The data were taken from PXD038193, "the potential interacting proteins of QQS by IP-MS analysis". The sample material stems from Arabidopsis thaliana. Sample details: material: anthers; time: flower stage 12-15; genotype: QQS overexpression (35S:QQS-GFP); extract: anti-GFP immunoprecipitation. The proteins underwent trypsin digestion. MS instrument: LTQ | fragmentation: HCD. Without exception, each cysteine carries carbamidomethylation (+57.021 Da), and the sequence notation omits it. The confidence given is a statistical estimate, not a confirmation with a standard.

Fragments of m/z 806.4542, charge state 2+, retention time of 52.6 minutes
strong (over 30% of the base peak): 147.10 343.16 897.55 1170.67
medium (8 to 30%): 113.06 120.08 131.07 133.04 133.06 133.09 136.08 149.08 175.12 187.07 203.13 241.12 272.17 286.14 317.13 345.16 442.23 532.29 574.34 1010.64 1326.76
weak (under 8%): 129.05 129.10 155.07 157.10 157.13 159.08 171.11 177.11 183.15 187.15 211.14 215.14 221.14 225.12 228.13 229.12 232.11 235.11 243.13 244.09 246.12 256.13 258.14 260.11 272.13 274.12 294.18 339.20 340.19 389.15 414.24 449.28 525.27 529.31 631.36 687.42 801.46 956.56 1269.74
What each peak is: 175.12 is y(1), 687.42 is y(6), 897.55 is y(8), 449.28 is y(8)^2, 1010.64 is y(9), 1170.67 is y(10), 1269.74 is y(11), 1326.76 is y(12), 187.07 is b(2), 286.14 is b(3), 343.16 is b(4), 442.23 is b(5), 159.08 is a(2), 258.14 is a(3), 414.24 is a(5), 129.10 is internal-VG-28, 157.10 is internal-VG, 171.11 is internal-AV, 183.15 is internal-LP-28, 187.15 is internal-TI-28, 211.14 is internal-LP, 215.14 is internal-TI, 228.13 is internal-IN, 232.11 is internal-VC-28, 260.11 is internal-VC, 274.12 is internal-CL, 317.13 is internal-GVC, 133.04 is imm C(cam)
Candidates:
1. DAVGVCLPLINATIR (90%)
Mods: only the fixed ones; Calculated mass: 1610.8814 Da; Error: +7.7 ppm; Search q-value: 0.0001; Order not shown by the fragments: D1-A2, P8-L9, I10-I14